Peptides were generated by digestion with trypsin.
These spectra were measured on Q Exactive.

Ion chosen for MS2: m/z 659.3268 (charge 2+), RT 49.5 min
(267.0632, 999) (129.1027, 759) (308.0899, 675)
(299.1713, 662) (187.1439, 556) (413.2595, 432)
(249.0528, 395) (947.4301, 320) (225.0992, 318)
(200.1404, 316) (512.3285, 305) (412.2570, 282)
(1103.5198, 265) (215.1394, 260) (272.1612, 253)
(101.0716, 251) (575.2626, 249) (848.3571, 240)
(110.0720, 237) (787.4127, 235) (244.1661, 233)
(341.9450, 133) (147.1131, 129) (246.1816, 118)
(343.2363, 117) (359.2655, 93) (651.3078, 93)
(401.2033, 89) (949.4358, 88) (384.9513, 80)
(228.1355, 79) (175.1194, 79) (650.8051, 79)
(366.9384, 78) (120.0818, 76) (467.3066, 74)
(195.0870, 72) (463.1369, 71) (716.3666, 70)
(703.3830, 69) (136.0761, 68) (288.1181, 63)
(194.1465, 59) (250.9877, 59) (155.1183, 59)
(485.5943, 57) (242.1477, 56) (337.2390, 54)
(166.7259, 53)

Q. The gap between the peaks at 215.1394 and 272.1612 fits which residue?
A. Observed 57.0218, residue mass 57.0215, matched to glycine (G).

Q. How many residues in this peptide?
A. 13 residues.

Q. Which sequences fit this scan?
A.
1) TLGVVDGTPC(+57.02)GNK (almost certain)

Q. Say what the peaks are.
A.
| m/z | ion |
|---|---|
| 129.1027 | y1-18 |
| 147.1131 | y1 |
| 187.1439 | a2 |
| 215.1394 | b2 |
| 244.1661 | a3 |
| 272.1612 | b3 |
| 575.2626 | y5 |
| 848.3571 | y8 |
| 947.4301 | y9 |
| 1103.5198 | y11 |

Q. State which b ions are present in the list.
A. b2 and b3.